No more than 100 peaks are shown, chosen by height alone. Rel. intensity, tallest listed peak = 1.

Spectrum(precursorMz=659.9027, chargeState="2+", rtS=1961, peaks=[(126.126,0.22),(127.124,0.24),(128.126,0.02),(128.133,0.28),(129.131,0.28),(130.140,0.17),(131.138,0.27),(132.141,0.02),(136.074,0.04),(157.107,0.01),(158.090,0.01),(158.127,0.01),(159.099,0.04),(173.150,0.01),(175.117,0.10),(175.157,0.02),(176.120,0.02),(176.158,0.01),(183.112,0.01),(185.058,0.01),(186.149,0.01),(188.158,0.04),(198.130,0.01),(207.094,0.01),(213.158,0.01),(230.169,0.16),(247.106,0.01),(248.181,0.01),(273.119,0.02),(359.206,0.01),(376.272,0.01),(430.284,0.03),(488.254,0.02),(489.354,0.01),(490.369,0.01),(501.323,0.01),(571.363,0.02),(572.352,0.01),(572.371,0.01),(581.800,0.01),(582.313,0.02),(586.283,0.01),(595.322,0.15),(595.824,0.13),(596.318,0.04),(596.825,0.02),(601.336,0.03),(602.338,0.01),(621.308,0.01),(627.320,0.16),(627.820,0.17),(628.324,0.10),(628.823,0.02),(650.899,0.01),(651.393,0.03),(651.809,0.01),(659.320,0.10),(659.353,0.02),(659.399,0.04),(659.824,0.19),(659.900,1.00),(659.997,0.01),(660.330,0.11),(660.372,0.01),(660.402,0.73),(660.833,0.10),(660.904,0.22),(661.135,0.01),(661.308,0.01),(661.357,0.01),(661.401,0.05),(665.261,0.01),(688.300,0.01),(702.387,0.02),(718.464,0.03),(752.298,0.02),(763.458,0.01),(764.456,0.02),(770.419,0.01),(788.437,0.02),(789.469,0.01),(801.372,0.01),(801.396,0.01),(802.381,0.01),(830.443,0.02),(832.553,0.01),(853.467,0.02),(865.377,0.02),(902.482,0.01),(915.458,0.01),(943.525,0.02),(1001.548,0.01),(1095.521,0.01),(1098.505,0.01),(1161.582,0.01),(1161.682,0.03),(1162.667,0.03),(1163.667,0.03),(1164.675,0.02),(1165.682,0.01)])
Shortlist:
#1 (tmt)-EELTQLK(tmt) (0.90)
Mods: a TMT 6/10/11-plex tag on the N-terminus and a TMT 6/10/11-plex tag on K7
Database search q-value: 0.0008
Neutral mass: 1317.791 Da
Stretches of unproven order: none
Interpreted peaks: reporter 126.126 | reporter 127.124 | reporter 128.126 | reporter 128.133 | reporter 129.131 | reporter 130.140 | reporter 131.138 | reporter iso1 132.141 | tag ion 230.169 | b1 359.206 | y1 376.272 | b2 488.254 | y2 489.354 | b3 601.336 | b3 iso1 602.338 | prec-H2O++ 650.899 | prec-NH3++ 651.393 | prec++ 659.900 | b4 702.387 | y4 718.464 | b5 830.443 | b6 943.525

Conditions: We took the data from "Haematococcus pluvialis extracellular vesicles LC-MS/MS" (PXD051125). Sample conditions: organism: Haematococcus pluvialis; material: extracellular vesicles from culture medium; treatment: high light (350 µmol/m2/s) and sodium acetate (45 mM) stress; extract: exosome protein extraction kit, tryptic peptides; method: TMT labelling, HPLC fractionation, LC-MS/MS. Proteolysis was carried out with trypsin.